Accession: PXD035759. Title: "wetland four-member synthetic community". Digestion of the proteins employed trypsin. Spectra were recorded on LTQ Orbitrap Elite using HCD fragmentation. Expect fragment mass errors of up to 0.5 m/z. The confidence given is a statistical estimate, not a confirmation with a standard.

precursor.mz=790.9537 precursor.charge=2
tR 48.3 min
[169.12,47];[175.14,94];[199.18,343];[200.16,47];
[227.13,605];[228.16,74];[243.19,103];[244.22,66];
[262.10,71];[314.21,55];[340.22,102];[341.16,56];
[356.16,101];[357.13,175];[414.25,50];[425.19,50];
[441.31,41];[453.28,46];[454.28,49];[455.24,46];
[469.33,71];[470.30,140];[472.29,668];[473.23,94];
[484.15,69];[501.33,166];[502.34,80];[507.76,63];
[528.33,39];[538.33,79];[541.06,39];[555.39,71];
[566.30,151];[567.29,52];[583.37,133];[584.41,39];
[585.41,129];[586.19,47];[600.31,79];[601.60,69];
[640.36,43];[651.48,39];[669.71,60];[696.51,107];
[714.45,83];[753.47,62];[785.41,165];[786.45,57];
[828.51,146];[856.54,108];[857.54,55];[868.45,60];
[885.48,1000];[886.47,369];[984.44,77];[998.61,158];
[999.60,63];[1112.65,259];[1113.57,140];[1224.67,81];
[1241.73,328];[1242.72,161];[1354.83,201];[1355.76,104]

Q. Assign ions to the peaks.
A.
| m/z | ion |
|---|---|
| 175.14 | y1 |
| 262.10 | y2 |
| 472.29 | y4 |
| 585.41 | y5 |
| 714.45 | y6 |
| 828.51 | y7 |
| 885.48 | y8 |
| 998.61 | y9 |
| 1112.65 | y10 |
| 1241.73 | y11 |
| 1354.83 | y12 |
| 227.13 | b2 |
| 340.22 | b3 |
| 469.33 | b4 |
| 583.37 | b5 |
| 696.51 | b6 |
| 753.47 | b7 |
| 454.28 | y4-H2O |
| 868.45 | y8-NH3 |
| 1224.67 | y11-NH3 |
| 566.30 | b5-NH3 |
| 199.18 | a2 |
| 441.31 | a4 |
| 555.39 | a5 |
| 473.23 | y4 13C |
| 567.29 | b5-NH3 13C |
| 584.41 | b5 13C |
| 886.47 | y8 13C |
| 999.60 | y9 13C |
| 1113.57 | y10 13C |
| 1242.72 | y11 13C |
| 1355.76 | y12 13C |

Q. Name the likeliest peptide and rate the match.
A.
1) ILIENIGNEIPLSR - very high, 99%

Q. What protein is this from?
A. Putative aminopeptidase (Ccel_3459, B8I284, Ruminiclostridium cellulolyticum), residues 26 to 39.

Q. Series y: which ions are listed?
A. y1, y2, y4, y5, y6, y7, y8, y9, y10, y11 and y12.

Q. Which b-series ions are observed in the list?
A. b2, b3, b4, b5, b6 and b7.

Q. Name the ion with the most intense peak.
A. m/z 885.48 corresponds to y8, i.e. the last 8 residues (GNEIPLSR), charge 1+.